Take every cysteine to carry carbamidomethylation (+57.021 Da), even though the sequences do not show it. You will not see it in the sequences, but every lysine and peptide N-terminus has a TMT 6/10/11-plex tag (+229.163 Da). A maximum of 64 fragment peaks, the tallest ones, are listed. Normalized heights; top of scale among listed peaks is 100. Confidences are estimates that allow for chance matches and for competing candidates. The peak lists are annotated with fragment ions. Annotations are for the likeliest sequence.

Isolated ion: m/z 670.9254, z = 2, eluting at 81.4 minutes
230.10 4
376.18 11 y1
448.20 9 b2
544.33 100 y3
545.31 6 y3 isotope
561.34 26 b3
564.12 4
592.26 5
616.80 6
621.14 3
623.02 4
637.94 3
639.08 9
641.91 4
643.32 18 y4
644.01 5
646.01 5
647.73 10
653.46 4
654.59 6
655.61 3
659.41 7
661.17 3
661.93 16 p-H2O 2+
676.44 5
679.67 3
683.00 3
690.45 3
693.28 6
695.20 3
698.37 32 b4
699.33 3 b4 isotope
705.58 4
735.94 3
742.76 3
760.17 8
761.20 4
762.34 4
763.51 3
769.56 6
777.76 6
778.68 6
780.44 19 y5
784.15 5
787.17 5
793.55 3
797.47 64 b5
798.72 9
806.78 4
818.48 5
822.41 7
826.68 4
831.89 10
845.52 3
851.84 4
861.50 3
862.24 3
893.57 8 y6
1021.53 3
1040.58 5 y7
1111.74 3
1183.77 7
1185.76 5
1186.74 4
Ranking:
1. AFLHVPAK (prob. 99%)
Calculated mass: 1339.8382 Da | Explained intensity: 57% | Protein's organism: Homo sapiens | Neutral mass: 1339.836 Da | Order not fixed by the main ion series: P6-A7

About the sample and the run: The sample was sourced from Homo sapiens. Proteins were subjected to digestion with trypsin. Fragment spectra were generated by CID and measured on Orbitrap Fusion. Fragment m/z values are accurate only to about 0.5.